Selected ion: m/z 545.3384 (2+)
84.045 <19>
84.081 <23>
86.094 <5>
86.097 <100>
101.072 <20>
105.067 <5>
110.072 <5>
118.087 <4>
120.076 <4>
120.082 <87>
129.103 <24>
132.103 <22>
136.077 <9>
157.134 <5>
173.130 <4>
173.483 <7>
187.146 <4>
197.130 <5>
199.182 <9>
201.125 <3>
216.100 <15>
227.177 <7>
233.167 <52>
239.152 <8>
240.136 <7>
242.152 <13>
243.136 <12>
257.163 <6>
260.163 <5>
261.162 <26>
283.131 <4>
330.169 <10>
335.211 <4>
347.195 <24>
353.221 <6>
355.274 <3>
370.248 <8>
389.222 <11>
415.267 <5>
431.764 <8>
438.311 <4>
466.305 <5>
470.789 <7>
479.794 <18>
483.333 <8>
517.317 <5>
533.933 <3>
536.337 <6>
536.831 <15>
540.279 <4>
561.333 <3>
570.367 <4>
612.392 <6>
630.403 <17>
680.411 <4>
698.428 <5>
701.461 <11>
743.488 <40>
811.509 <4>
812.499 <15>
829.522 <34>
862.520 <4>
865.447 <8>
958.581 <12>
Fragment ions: 84.045 [imm(Q-NH3)], 84.081 [imm(K-NH3)], 86.097 [imm(L/I)], 101.072 [imm(Q)], 120.082 [imm(F)], 132.103 [y1], 173.130 [internal IS-CO], 199.182 [internal LI-CO], 201.125 [internal IS], 216.100 [internal SQ], 227.177 [internal LI], 233.167 [a2], 242.152 [y2-H2O], 243.136 [y2-NH3], 257.163 [internal QK], 260.163 [y2], 261.162 [b2], 330.169 [y3-NH3], 347.195 [y3], 355.274 [internal KLI], 370.248 [internal LQK], 389.222 [b3], 415.267 [y7^2], 470.789 [b8-H2O^2], 479.794 [b8^2], 483.333 [internal LQKL], 517.317 [b4], 536.337 [precursor-H2O^2], 536.831 [precursor-NH3^2], 612.392 [b5-H2O], 630.403 [b5], 701.461 [y6], 743.488 [b6], 811.509 [y7-H2O], 829.522 [y7], 958.581 [b8]
Candidates: {"FLQKLISQL": "99%"}
PTMs: none | Elemental formula: C52H88N12O13 | Monoisotopic mass: 1088.6594 Da | Protein match: Origin recognition complex subunit 3 (ORC3, Q9UBD5) | Location: 147-155 | Precursor neutral mass: 1088.662 Da | Order not fixed by the main ion series: F1-L2

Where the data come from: Organism(s): Homo sapiens. Recorded for this sample: run type: fraction series; strain: SK-N-MC expressing HLA-A*02:01; material: cells; health: Ewing sarcoma; treatment: interferon gamma; dose: 100 IU/mL; time: 24 h; extract: HLA class I peptides (bb7.2 immunoprecipitation); fraction: 3. No enzymatic digestion preceded the measurement of these peptides. Spectra from Orbitrap Fusion, fragmentation method HCD.